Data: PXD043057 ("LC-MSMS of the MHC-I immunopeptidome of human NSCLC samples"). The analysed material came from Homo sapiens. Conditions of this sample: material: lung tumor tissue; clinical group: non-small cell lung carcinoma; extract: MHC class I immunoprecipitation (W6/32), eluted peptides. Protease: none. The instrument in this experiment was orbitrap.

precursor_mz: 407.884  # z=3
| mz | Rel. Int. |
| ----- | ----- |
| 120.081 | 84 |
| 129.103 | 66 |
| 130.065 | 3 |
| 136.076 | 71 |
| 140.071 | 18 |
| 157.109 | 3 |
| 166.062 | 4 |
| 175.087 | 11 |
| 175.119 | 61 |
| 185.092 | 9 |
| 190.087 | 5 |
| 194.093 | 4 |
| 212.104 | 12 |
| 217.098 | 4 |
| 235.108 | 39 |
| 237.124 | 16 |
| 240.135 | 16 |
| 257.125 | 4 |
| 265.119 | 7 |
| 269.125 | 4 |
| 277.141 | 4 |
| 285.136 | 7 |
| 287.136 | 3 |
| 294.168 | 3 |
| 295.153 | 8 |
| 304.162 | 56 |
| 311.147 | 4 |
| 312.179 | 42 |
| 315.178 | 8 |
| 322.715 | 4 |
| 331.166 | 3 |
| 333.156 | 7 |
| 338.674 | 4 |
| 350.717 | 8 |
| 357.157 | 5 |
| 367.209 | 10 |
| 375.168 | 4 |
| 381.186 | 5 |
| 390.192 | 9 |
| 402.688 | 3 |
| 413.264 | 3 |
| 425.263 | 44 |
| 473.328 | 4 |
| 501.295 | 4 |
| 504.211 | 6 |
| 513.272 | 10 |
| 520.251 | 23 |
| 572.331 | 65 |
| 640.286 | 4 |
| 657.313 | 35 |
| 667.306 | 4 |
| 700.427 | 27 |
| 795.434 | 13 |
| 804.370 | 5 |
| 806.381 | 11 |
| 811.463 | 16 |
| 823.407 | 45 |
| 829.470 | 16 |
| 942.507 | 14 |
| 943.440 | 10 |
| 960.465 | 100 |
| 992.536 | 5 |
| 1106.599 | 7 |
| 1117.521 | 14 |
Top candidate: QTYEKFLHR
Chance of being right: 99%
Molecular formula: C56H84N16O15 | Share of listed intensity explained: 45% | Backbone bonds with an ion: 7 of 8 | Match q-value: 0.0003 | Source protein: Unconventional myosin-Id (MYO1D, O94832) | Organism: Homo sapiens
Interpreted peaks: 120.08 -> imm. F, 136.08 -> imm. Y, 157.11 -> y1-H2O, 175.12 -> y1, 212.10 -> b2-H2O, 237.12 -> internal-TY-CO, 265.12 -> internal-TY, 294.17 -> y2-H2O, 295.15 -> y2-NH3, 312.18 -> y2, 350.72 -> y5 2+, 375.17 -> b3-H2O, 390.19 -> b6-H2O 2+, 425.26 -> y3, 504.21 -> b4-H2O, 572.33 -> y4, 700.43 -> y5, 811.46 -> y6-H2O, 829.47 -> y6, 992.54 -> y7